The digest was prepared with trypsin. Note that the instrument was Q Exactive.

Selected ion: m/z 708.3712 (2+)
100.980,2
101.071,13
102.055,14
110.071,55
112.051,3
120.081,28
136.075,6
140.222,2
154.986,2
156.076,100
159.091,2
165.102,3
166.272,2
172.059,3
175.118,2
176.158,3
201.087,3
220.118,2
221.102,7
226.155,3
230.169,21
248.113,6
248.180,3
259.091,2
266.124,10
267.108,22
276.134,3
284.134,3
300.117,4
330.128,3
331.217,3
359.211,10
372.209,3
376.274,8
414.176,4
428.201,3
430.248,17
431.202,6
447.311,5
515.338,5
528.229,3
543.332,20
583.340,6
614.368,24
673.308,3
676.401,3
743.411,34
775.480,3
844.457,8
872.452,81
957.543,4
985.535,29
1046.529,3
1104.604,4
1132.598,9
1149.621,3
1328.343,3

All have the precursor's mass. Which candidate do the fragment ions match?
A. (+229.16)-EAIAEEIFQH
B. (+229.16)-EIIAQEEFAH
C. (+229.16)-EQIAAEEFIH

(+229.16)-EAIAEEIFQH, labeled A. Matched fragment ions of the b and y series: 11 for A, 2 for B and 2 for C.

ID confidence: very strong, 99%
Assignments: 156.076 y1, 872.452 b6, 110.071 imm(H), 743.411 b5, 985.535 b7, 120.081 imm(F), 614.368 b4, 267.108 y2-17, 230.169 intact tag, 543.332 b3, 430.248 b2, 102.055 imm(E), 101.071 imm(Q), 266.124 y2-18, 359.211 b1, 1132.598 b8, 844.457 a6, 431.202 y3, 515.338 a3, 414.176 y3-17, 1104.604 a8, 957.543 a7, 284.134 y2, 331.217 a1, 330.128 int(AEE), 428.201 y7-18^2, 276.134 int(FQ), 201.087 int(AE), 259.091 int(EE)